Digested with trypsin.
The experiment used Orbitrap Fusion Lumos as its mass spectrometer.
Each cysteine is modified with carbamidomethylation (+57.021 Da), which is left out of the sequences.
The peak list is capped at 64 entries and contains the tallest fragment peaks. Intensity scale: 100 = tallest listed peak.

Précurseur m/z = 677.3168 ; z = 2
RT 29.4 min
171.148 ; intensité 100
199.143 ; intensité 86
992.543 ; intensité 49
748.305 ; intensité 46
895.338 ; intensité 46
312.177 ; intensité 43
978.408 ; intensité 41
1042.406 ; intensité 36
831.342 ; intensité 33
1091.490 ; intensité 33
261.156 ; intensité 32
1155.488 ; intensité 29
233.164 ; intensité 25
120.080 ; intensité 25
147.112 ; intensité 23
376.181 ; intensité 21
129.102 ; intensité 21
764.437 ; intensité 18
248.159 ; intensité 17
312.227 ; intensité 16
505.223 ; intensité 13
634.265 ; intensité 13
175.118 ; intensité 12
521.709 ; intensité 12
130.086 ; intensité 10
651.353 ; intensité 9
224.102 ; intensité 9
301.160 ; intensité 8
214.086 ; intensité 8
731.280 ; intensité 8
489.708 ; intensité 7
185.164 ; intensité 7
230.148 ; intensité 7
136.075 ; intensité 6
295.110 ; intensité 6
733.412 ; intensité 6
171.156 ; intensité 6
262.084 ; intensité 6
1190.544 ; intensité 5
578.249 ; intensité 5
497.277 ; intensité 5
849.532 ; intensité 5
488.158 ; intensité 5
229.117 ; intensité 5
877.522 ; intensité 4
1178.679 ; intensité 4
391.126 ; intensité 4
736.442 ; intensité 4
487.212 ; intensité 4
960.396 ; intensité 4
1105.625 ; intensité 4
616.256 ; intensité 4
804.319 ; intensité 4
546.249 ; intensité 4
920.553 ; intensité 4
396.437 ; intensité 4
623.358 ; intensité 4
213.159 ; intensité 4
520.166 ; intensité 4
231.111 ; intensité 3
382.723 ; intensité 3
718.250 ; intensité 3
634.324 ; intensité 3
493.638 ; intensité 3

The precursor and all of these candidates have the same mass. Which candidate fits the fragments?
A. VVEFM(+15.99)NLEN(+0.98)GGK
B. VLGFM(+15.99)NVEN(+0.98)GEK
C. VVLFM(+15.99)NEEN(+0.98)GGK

It's C: VVLFM(+15.99)NEEN(+0.98)GGK.

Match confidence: near certain
Annotation: y1+ +K at 147.112, y3+ +GG at 261.156, y4+ +N(+0.98) at 376.181, y5+ +E at 505.223, y6+ +E at 634.265, y7+ +N at 748.305, y8+ +M(+15.99) at 895.338, y9+ +F at 1042.406, y9++ at 521.709, y10+ +L at 1155.488, y10++ at 578.249, b2+ +VV at 199.143, b3+ +L at 312.227, y1-H2O+ at 129.102, y1-NH3+ at 130.086, y5-H2O+ at 487.212, y6-H2O+ at 616.256, y7-NH3+ at 731.280, y8-CH4SO+ at 831.342, y9-CH4SO+ at 978.408, y9-CH4SO++ at 489.708, y10-CH4SO+ at 1091.490, y10-CH4SO++ at 546.249, a2+ at 171.148, VL-CO internal at 185.164, VL internal at 213.159, M(+15.99)N internal at 262.084, FM(+15.99) internal at 295.110, M(+15.99)NE internal at 391.126, NEEN(+0.98) internal at 488.158, M(+15.99)NEE internal at 520.166, imm. F at 120.080